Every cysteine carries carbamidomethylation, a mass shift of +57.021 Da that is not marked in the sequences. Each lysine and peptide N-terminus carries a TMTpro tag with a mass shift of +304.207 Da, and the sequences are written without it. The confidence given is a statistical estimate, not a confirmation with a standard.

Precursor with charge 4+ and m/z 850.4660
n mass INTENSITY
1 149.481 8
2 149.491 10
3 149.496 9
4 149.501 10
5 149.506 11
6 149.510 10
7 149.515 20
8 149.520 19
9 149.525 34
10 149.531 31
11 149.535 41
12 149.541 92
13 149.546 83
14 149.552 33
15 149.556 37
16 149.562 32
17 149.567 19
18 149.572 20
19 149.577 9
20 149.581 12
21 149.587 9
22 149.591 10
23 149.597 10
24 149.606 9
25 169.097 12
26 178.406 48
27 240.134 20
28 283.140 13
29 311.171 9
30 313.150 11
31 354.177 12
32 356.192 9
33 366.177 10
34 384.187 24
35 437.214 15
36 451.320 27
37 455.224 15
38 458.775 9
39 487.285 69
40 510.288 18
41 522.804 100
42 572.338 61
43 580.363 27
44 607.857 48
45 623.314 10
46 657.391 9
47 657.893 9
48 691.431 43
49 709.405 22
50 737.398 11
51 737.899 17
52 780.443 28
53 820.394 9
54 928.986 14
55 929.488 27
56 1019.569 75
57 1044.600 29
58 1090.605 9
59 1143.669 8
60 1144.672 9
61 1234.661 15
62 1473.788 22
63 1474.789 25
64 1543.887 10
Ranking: no peptide assigned

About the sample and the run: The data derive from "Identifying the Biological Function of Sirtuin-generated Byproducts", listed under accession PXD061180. The sample analysed here came from Homo sapiens. Sample details: strain: HCT116; material: cell lysate; extract: soluble fraction after 48-58 °C heat gradient; multiplexed treatments: water control, O-acetyl-ADP-ribose, ADP-ribose, nicotinamide, NAD, AMP (1 mM each). Digestion was done with trypsin. The instrument was Orbitrap Fusion Lumos, and the fragmentation method was HCD.